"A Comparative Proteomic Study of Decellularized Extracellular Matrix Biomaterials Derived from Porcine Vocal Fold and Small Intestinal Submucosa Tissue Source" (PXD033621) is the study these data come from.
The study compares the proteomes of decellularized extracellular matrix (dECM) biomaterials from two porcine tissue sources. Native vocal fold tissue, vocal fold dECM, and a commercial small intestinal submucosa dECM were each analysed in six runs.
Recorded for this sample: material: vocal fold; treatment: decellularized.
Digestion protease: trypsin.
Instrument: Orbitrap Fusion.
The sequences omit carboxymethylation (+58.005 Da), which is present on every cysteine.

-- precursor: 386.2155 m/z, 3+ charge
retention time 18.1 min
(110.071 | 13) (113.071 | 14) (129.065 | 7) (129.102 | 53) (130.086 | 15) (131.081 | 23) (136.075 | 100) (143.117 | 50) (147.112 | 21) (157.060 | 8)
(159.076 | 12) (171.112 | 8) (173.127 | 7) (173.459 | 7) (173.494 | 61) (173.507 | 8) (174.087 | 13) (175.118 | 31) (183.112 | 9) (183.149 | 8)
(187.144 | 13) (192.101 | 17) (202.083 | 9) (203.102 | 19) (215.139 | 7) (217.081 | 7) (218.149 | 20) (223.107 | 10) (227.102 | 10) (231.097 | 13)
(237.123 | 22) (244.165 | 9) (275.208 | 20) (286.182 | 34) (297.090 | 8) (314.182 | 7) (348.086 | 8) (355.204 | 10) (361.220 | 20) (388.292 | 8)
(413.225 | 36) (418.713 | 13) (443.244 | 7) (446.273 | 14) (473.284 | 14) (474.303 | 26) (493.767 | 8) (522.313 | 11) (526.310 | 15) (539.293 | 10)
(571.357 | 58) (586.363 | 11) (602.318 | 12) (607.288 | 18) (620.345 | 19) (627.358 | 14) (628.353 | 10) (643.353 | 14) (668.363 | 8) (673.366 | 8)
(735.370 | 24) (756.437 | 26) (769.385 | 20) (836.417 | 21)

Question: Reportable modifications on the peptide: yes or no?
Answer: None.

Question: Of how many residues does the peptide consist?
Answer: Length: 11 residues.

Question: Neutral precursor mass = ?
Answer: A neutral mass of 1155.625 Da follows from (m/z − 1.00728) × 3.

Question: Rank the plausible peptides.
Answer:
* AVTELGRPDAK (99%)

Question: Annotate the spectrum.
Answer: 129.10 y1-H2O+, 130.09 y1-NH3+, 143.12 a2+, 147.11 y1+, 171.11 b2+, 218.15 y2+, 244.17 a3+, 355.20 b7-H2O++, 443.24 y8++, 493.77 y9++, 643.35 y6+, 756.44 y7+
Probable second peptide in the scan: GTYTDCAIKK, 3+, precursor 386.52. Ions: 159.08 b2+, 275.21 y2+, 388.29 y3+, 620.35 y5+, 735.37 y6+, 836.42 y7+